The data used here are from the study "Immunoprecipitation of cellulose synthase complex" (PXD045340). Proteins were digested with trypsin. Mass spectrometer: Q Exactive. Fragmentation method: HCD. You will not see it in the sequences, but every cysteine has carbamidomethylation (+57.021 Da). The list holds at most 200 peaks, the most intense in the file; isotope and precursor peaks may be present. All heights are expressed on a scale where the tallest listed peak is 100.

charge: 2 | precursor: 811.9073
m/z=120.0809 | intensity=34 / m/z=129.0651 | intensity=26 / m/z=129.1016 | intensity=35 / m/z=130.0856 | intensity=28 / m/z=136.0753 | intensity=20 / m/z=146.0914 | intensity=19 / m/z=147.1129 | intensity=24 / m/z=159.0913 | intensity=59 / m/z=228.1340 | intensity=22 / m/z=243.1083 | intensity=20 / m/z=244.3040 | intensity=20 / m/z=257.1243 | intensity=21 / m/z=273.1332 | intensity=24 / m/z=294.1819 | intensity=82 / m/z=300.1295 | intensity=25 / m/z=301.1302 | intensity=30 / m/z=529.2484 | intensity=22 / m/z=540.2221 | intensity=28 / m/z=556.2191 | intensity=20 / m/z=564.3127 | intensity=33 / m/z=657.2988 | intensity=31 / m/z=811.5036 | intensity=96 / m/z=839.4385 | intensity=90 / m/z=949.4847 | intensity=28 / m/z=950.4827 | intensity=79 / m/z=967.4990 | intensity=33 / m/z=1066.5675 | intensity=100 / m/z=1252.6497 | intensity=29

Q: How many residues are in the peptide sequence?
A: 14 amino acid residues.

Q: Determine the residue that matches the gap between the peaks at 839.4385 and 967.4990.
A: The peaks are 128.0605 apart, matching glutamine (Q) with residue mass 128.0586.

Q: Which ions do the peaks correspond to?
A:
147.1129: y1
294.1819: y2
564.3127: y5
839.4385: y7
967.4990: y8
1066.5675: y9
1252.6497: y10
129.0651: b2
257.1243: b3
129.1016: y1-H2O
130.0856: y1-NH3
950.4827: y8-NH3
540.2221: b5-NH3
228.1340: internal VQ
243.1083: internal QN
273.1332: internal NW-CO
300.1295: internal GQN
301.1302: internal NW
120.0809: immonium F
159.0913: immonium W

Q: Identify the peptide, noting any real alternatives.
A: AGQNWVQFQGNVFK
Est. probability: 0.99

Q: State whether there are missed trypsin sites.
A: Zero.

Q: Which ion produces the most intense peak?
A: At m/z 1066.5675: y9, corresponding to the last 9 residues (VQFQGNVFK), charge 1+.

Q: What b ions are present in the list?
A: b2 and b3.

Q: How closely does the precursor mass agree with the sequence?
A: Calc. m/z 811.9073, error 0.0 ppm.